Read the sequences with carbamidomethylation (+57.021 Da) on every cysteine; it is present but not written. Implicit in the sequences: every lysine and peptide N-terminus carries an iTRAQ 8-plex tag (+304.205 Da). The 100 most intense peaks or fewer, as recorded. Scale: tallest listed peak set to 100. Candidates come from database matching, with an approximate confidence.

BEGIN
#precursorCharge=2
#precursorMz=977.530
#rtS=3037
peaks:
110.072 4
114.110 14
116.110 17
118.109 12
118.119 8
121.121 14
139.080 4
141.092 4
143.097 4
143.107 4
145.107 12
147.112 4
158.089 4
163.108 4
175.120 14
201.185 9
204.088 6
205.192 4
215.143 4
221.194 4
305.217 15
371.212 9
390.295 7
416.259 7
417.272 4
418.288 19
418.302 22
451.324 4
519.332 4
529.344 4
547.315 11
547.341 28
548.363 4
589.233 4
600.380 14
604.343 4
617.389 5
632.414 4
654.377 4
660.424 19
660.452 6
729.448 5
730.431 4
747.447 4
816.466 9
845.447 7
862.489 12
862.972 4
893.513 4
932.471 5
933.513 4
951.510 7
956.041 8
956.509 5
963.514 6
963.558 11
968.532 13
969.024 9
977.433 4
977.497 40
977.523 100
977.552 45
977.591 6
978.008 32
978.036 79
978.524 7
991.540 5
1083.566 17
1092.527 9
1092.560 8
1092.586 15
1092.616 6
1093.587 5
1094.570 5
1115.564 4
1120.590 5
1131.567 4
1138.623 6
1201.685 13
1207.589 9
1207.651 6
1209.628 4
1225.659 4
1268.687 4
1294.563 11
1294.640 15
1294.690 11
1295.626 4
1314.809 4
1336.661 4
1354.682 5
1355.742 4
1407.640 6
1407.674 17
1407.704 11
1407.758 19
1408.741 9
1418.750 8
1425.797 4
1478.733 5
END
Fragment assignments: tag reporter at 114.110, tag reporter at 116.110, tag reporter at 118.109, tag reporter at 118.119, tag reporter at 121.121, y1-NH3 at 158.089, y1 at 175.120, a1 at 390.295, y4 at 416.259, b1 at 418.302, y5 at 529.344, b2 at 547.341, y6 at 600.380, b3 at 660.424, b4-H2O at 729.448, b4 at 747.447, y8 at 816.466, b5 at 862.489, y9 at 963.514, parent-H2O++ at 968.532, parent++ at 977.523, b6 at 991.540, y10 at 1092.560, b7-H2O at 1120.590, y11 at 1207.589, y12 at 1294.640, b9-H2O at 1336.661, b9 at 1354.682, y13 at 1407.704
Possible identities: {"LEISDEFSEAIGALR": "confident"}
Modifications: only the fixed ones
Formula: C79[13C]7H140N21[15N]O29
Calculated monoisotopic mass: 1953.0362 Da
Share of listed intensity explained: 38%
Backbone bonds with an ion: 11 of 14
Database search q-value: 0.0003
Protein: EH domain containing 2 (EHD2, A0ABI8ACV1)
Protein positions: 194-208
Stretches of unproven order: S8-E9, G12-L14

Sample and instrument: Taxon: Felis catus. Sample conditions: time: 7 days post-infection. Proteins were proteolysed with trypsin. Acquisition instrument: TripleTOF 5600.